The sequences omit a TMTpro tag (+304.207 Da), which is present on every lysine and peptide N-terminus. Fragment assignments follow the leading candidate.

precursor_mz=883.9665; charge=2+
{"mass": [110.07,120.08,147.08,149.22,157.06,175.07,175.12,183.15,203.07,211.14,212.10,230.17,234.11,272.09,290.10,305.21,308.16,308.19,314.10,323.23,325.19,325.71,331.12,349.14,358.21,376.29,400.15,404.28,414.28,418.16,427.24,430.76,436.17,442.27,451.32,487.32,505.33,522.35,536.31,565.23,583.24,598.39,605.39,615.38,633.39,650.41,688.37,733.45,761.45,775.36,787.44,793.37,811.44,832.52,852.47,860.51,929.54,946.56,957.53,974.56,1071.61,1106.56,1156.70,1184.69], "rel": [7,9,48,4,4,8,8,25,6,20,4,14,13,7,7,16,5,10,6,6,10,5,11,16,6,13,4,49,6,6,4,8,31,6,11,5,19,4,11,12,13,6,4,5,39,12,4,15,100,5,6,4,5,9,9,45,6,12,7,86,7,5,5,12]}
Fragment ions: y1 +Q 147.08, y2 +S 234.11, y3 +N[+0.9840] 349.14, y4 +S 436.17, y5 +F 583.24, y7 +PI 793.37, b1 +V 404.28, b2 +T 505.33, b3 +Q 633.39, b4 +Q 761.45, b5 +V 860.51, b6 +N 974.56, b7 +P 1071.61, b8 +I 1184.69, y3-H2O 331.12, y4-H2O 418.16, y5-H2O 565.23, y7-H2O 775.36, b2-H2O 487.32, b3-H2O 615.38, b6-NH3 957.53, a1 376.29, a3 605.39, a4 733.45, a5 832.52, a6 946.56, a8 1156.70, internal SN[+0.9840]-CO 175.07, internal PI-CO 183.15, internal SN[+0.9840] 203.07, internal PI 211.14, internal NP 212.10, internal SN[+0.9840]S-H2O 272.09, internal SN[+0.9840]S 290.10, internal NPI 325.19, internal PIF 358.21, Imm-F 120.08, cleaved tag 305.21
Top candidate: VTQQVNPIFSN[+0.9840]SQ (95%)
Modified residues: deamidation on N11 | Formula: C71[13C]7H124N18[15N]2O26 | Monoisotopic mass: 1765.9171 Da | Precursor mass error: +0.8 ppm | Matched intensity: 80% | Cleavages seen: 12 of 12 | Protein match: GMP reductase 2 (Gmpr2, Q99L27) | Species: Mus musculus | Measured neutral mass: 1765.918 Da

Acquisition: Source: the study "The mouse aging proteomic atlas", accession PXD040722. Sample: Mus musculus. Recorded for this sample: strain: C57BL/6J; genotype: wild type; mixed in run: ages 6, 15, 24 and 30 months. The digesting enzyme was trypsin. The mass spectrometer used for acquisition was Orbitrap Fusion Lumos.